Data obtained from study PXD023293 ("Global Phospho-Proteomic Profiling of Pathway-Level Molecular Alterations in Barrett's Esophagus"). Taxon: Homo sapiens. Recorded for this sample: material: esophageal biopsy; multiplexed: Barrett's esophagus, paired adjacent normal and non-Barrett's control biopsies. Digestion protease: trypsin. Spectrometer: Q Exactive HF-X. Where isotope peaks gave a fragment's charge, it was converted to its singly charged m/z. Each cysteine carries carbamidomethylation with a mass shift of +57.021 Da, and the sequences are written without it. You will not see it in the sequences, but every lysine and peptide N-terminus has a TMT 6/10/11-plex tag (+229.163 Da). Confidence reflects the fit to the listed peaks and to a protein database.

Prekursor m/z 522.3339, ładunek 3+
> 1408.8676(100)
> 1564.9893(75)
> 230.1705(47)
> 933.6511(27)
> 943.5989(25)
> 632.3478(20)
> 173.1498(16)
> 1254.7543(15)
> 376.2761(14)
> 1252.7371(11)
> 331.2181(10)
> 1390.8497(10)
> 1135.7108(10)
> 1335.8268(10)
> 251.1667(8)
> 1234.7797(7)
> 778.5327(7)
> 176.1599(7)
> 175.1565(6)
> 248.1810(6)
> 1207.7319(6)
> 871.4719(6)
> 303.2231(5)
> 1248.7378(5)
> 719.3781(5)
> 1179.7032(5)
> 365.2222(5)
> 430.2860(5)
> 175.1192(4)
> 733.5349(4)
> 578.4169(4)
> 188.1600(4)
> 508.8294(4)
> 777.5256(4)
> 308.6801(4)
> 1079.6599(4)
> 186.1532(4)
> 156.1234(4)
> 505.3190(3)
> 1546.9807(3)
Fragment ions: 376.2761: y1, 733.5349: y2, 933.6511: y4, 1135.7108: y6, 1234.7797: y7, 331.2181: b1, 430.2860: b2, 632.3478: b4, 719.3781: b5, 303.2231: a1, 1564.9893: parent, 230.1705: tag ion
Assignment: TVSDSIKK, probability 0.99
Modifications: only the fixed ones
Molecular formula: C61[13C]12H128N13[15N]3O20
Precursor mass error: -0.4 ppm
Explained intensity: 44%
Bonds covered: 6 of 7
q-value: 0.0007
Protein match: Talin-1 (TLN1, Q9Y490)
Precursor neutral mass: 1563.980 Da
Order not fixed by the main ion series: S3-D4